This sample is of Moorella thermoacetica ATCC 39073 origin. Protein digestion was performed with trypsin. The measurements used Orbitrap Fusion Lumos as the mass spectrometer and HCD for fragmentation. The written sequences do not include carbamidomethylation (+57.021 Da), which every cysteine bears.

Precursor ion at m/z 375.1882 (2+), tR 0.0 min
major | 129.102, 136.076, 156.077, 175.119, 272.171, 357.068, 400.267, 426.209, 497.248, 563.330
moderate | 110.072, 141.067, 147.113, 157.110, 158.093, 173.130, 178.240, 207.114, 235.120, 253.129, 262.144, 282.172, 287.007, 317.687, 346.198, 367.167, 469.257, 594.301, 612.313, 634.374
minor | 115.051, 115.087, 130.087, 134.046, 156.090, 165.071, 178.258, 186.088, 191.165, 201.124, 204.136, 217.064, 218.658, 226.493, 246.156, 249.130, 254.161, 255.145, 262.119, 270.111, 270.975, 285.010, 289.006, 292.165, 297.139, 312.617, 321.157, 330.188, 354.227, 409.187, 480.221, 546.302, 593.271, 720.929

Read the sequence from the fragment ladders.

The uncharged mass of the precursor at m/z 375.1882 (2+) is 748.362 Da.

y fragments, read from the C-terminus, starting with one water and one proton (19.018):
y1 156.077: +137.059 = H
y2 253.129: +97.052 = P
y 593.271: +340.142 = a gap, not read here
Step from the last y ion to MH+: 156.10 = R

b series read N-terminus first; origin at a proton (1.007):
b2 254.161: +253.154 = a gap, perhaps P + R
b4 426.209: +172.048 = a gap, perhaps D + G
b5 497.248: +71.039 = A
b6 594.301: +97.053 = P
From the last b ion to the whole peptide (MH+, less water): 137.06 = H

From b 254.161, y 593.271 and the neutral mass: 97.06 = P

Putting the steps together: RP(172.048 Da)APH. This is not a full sequence.

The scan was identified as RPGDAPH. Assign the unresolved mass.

Gap 172.048 -> GD (172.048)
Total: 748.362 Da calculated, 748.362 Da from the precursor.

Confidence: strong
Fragment ions: {"imm. H": 110.072, "y1": 156.077, "y2-H2O": 235.120, "b5 2+": 249.130, "y2": 253.129, "b2": 254.161, "internal-PGD": 270.111, "y6 2+": 297.139, "b4-NH3": 409.187, "b4": 426.209, "b5-NH3": 480.221, "b5": 497.248, "y6": 593.271, "b6": 594.301}